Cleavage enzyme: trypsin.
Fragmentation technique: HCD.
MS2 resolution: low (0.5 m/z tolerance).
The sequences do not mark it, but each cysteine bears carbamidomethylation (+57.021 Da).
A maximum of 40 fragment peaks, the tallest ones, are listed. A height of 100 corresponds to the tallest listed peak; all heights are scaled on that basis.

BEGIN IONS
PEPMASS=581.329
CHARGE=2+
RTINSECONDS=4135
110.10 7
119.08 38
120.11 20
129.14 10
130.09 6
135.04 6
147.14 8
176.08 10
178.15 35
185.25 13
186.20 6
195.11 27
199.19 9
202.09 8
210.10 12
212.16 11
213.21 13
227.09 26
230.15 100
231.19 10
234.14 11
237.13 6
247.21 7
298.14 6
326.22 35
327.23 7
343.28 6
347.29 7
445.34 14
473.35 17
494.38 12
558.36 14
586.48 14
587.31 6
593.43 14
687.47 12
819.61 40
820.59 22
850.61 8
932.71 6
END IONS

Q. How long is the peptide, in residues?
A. The peptide has 10 residues.

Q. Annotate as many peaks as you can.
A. y1 at 147.14; y2 at 234.14; y3 at 347.29; y4 at 494.38; y5 at 593.43; y7 at 819.61; y8 at 932.71; b2 at 230.15; b3 at 343.28; y1-H2O at 129.14; b2-H2O at 212.16; b2-NH3 at 213.21; b3-NH3 at 326.22; a2 at 202.09; imm F at 120.11; y7 iso1 at 820.59

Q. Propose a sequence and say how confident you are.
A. TQIPEVFLSK 99%

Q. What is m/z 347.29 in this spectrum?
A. Assignment for m/z 347.29: y3, i.e. the last 3 residues (LSK), charge 1+.

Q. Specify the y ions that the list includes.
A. y1, y2, y3, y4, y5, y7 and y8.

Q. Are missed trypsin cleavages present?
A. Missed cleavages: none.

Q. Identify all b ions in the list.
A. b2 and b3.